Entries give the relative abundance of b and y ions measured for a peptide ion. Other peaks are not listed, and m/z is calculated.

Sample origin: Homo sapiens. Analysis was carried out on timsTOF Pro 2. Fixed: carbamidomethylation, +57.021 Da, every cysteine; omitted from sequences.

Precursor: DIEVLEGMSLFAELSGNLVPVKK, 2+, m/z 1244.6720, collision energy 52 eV
457.2293	87	b4
471.3289	95	y4
756.3774	32	b7
854.5458	100	y8
941.5778	77	y9
1234.6024	91	b11
1401.8101	40	y13

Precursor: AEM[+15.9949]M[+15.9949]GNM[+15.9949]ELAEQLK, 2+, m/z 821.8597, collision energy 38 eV
260.1969	94	y2
348.1224	74	b3
388.2554	100	y3
495.1578	67	b4
517.2980	77	y4
588.3351	77	y5
666.2222	40	b6
701.4192	87	y6
830.4618	55	y7
942.3002	32	b8
977.4972	27	y8
1091.5402	44	y9
1126.4214	37	b10
1148.5616	34	y10

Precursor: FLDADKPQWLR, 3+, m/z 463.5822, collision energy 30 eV
350.2005	62	y5(2+)
376.1867	82	b3
414.2480	58	y6(2+)
471.7614	37	y7(2+)
474.2823	62	y3
507.2800	47	y8(2+)
564.7935	83	y9(2+)
602.3409	61	y4
621.3355	67	y10(2+)
699.3937	100	y5
827.4886	33	y6
942.5156	33	y7
1013.5527	24	y8
1128.5796	53	y9

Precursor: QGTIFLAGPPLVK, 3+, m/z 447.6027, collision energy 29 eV
400.2191	54	b4
456.3181	100	y4
553.3708	85	y5
610.3923	85	y6
660.3715	82	b6
681.4294	64	y7
731.4086	45	b7
794.5134	67	y8

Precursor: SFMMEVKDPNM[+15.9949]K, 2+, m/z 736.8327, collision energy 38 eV
366.1482	38	b3
497.1887	57	b4
505.2439	81	y4
620.2708	44	y5
626.2313	37	b5
748.3658	42	y6
847.4342	37	y7
853.3947	32	b7
968.4216	71	b8
976.4768	30	y8
1107.5173	100	y9
1238.5577	47	y10

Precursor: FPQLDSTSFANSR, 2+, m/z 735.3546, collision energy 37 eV
245.1284	61	b2
373.1870	90	b3
376.1939	35	y3
447.2310	61	y4
486.2711	75	b4
594.2994	73	y5
601.2980	93	b5
681.3315	100	y6
688.3301	34	b6
782.3792	60	y7
789.3777	40	b7
869.4112	35	y8
876.4098	44	b8
984.4381	67	y9
1023.4782	24	b9
1094.5153	20	b10
1097.5222	44	y10
1208.5582	32	b11
1225.5808	77	y11

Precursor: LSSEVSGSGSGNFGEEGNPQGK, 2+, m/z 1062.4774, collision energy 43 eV
417.1980	21	b4
429.2456	100	y4
516.2664	39	b5
543.2885	33	y5
600.3100	25	y6
603.2985	36	b6
729.3526	23	y7
747.3519	20	b8
891.4054	28	b10
915.4166	17	y9
1062.4698	80	b12
1062.4851	59	y10
1233.5494	24	y12
1320.5815	28	y13

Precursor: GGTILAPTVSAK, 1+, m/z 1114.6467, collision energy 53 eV
305.1819	100	y3
513.3031	51	b6
602.3508	35	y6
673.3879	37	y7
711.4036	65	b8
786.4720	41	y8
897.5040	18	b10